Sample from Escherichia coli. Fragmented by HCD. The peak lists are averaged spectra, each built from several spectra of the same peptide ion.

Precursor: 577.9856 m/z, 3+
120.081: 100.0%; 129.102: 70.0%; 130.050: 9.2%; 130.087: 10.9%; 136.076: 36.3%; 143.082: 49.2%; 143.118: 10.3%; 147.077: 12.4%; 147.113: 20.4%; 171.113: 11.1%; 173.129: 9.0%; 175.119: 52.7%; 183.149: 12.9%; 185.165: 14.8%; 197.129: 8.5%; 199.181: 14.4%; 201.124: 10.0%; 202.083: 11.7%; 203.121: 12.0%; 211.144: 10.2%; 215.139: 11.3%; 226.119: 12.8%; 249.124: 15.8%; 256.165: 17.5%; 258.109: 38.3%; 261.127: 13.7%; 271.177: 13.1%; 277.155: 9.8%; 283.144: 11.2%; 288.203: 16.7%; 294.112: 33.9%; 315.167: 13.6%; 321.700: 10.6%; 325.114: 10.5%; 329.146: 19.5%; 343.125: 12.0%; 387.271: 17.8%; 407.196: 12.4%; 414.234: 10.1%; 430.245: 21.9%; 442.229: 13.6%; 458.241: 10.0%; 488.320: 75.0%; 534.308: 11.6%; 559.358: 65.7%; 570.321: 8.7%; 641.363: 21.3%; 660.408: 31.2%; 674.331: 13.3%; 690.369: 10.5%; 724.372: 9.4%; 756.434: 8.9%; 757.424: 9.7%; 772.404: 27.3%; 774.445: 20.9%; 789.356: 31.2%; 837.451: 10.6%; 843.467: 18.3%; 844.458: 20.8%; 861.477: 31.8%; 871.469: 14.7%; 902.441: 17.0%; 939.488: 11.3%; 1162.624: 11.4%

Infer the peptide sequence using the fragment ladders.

With m/z 577.9856 and charge 3+, the precursor has a neutral mass of 1730.935 Da.

Take water plus a proton (19.018) as the start and read the y series from the C-terminus:
y1 175.119: +156.101 = R
y2 288.203: +113.084 = L/I
y3 387.271: +99.068 = V
y4 488.320: +101.049 = T
y5 559.358: +71.038 = A
y6 660.408: +101.050 = T
y7 774.445: +114.037 = N
y8 861.477: +87.032 = S
y? 1162.624: +301.147 = an unread stretch
Gap from the last y ion to MH+: 569.32 = an unread stretch

b ladder from the N-terminus, baseline proton = 1.007:
b2 143.082: +142.075 = a gap consistent with A + A
b3 258.109: +115.027 = D
b4 329.146: +71.037 = A
b5 442.229: +113.083 = L/I
b6 570.321: +128.092 = K
b7 641.363: +71.042 = A
b8 772.404: +131.041 = M
b9 871.469: +99.065 = V

Sequence with mass gaps: <gap 142.075>DALKAMVSNTATVLR. L = Leu or Ile.

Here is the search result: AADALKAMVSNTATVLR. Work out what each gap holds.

Gap 142.075 -> AA (142.074)
Its calculated mass is 1730.935 Da, and the precursor gives 1730.935.

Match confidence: high, 99%
Peak assignments:
  143.082 b2
  173.129 TV-CO internal
  175.119 y1
  201.124 TV internal
  202.083 SN internal
  258.109 b3
  271.177 y2-NH3
  277.155 b6-NH3++
  288.203 y2
  321.700 y6-H2O++
  329.146 b4
  387.271 y3
  414.234 a5
  430.245 KAMV internal
  442.229 b5
  488.320 y4
  559.358 y5
  570.321 b6
  641.363 b7
  660.408 y6
  756.434 y7-H2O
  757.424 y7-NH3
  772.404 b8
  774.445 y7
  843.467 y8-H2O
  844.458 y8-NH3
  861.477 y8
  871.469 b9
  1162.624 y11